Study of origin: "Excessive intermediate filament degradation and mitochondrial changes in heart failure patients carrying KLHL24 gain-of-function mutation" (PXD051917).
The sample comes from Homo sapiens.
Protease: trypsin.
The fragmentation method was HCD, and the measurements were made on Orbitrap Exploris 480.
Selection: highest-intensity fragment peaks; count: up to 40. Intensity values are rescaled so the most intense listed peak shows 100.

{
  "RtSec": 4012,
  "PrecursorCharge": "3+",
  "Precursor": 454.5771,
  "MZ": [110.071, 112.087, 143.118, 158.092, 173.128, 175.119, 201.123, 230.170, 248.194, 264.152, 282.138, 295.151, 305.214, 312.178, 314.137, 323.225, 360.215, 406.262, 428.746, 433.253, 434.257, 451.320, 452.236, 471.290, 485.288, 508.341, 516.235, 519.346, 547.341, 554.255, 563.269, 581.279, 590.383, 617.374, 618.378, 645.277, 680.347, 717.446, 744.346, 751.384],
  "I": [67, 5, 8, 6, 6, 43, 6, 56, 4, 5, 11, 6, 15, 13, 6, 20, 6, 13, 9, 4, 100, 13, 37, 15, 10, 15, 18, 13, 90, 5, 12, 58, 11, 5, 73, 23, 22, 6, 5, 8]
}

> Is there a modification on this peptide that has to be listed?
Reportable modification: yes; a TMTpro tag on the N-terminus and oxidation on M7.

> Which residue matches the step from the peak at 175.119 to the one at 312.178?
A gap of 137.059 fits histidine (H), residue mass 137.059.

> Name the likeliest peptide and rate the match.
[TMTpro]-ELAVEGM[Oxidation]HR, secure, 99%

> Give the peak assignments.
175.119 is y1, 312.178 is y2, 516.235 is y4, 645.277 is y5, 744.346 is y6, 434.257 is b1, 547.341 is b2, 618.378 is b3, 717.446 is b4, 158.092 is y1-NH3, 295.151 is y2-NH3, 452.236 is y4-CH4SO, 581.279 is y5-CH4SO, 314.137 is y5-H2O(2+), 680.347 is y6-CH4SO, 751.384 is y7-CH4SO, 406.262 is a1, 519.346 is a2, 590.383 is a3, 110.071 is H immonium, 112.087 is R-NH3 immonium, 305.214 is cleaved tag

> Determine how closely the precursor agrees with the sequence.
Computed m/z 454.5771, giving +0.1 ppm error.

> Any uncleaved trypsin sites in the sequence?
None.